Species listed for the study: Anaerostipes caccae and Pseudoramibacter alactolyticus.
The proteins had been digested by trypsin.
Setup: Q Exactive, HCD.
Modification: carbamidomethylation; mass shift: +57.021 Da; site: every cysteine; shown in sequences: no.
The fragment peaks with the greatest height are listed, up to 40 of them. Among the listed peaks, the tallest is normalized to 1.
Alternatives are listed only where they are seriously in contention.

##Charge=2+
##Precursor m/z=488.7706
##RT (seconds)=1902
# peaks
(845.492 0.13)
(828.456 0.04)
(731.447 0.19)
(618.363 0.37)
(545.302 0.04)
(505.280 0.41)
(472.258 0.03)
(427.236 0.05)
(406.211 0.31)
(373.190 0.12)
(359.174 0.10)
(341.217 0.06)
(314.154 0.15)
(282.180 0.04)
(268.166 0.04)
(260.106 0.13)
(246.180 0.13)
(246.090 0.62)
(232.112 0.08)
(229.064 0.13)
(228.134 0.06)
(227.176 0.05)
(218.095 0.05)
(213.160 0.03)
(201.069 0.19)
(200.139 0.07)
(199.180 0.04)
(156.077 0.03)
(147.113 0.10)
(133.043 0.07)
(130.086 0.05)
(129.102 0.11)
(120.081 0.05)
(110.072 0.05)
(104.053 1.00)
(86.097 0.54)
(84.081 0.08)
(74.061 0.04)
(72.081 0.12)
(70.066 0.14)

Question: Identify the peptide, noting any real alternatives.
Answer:
1. MNILVCVK (99%)

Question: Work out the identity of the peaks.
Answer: 72.081 is V immonium | 84.081 is K-NH3 immonium | 86.097 is L/I immonium | 104.053 is M immonium | 129.102 is y1-H2O | 130.086 is y1-NH3 | 133.043 is C(cam) immonium | 147.113 is y1 | 199.180 is IL-CO internal | 200.139 is NI-CO internal | 213.160 is LV internal | 218.095 is a2 | 227.176 is IL internal | 228.134 is NI internal | 229.064 is b2-NH3 | 232.112 is VC-CO internal | 246.090 is b2 | 246.180 is y2 | 260.106 is VC internal | 341.217 is NIL internal | 359.174 is b3 | 373.190 is LVC internal | 406.211 is y3 | 472.258 is b4 | 505.280 is y4 | 618.363 is y5 | 731.447 is y6 | 828.456 is y7-NH3 | 845.492 is y7

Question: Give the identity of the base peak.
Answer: m/z: 104.053 | Ion: M immonium | Description: the immonium ion of methionine

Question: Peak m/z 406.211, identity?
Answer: The ion observed at m/z 406.211 is y3. It represents the last 3 residues (CVK), charge 1+.

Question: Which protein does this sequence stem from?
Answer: Electron transfer flavoprotein small subunit (etfB, E6MI06, Pseudoramibacter alactolyticus), residues 1 to 8.

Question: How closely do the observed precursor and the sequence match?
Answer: From the calculated m/z, 488.7695, an error of +2.2 ppm follows.